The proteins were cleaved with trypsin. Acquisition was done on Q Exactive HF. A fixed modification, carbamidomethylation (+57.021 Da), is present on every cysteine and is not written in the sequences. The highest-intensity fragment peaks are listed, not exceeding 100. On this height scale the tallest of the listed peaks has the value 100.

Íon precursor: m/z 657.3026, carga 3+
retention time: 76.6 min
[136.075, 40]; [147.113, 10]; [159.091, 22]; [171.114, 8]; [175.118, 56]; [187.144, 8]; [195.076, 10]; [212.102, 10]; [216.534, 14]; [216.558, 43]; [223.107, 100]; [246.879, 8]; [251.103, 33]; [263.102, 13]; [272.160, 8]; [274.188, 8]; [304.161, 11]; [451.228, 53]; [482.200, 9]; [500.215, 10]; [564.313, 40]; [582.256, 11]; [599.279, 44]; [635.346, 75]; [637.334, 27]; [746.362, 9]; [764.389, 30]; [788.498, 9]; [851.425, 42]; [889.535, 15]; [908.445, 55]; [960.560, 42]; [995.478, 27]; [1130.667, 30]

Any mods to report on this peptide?
Nope.

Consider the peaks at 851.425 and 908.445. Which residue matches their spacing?
A gap of 57.020 fits glycine (G), residue mass 57.021.

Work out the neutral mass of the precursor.
1968.886 Da = 3 × (m/z − 1.00728).

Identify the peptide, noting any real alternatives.
NPSSNVFDNSGSEALFER (prob. 0.99)

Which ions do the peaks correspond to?
175.118 -> y1, 304.161 -> y2, 451.228 -> y3, 564.313 -> y4, 635.346 -> y5, 764.389 -> y6, 851.425 -> y7, 908.445 -> y8, 995.478 -> y9, 212.102 -> b2, 599.279 -> b6, 195.076 -> b2-17, 482.200 -> b5-18, 582.256 -> b6-17, 263.102 -> internal FD

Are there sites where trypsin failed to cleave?
Missed sites: 0.

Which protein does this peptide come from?
Protein-export membrane protein SecG (secG, A0AAX1K312), residues 27 to 44.

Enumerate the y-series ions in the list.
y1, y2, y3, y4, y5, y6, y7, y8 and y9.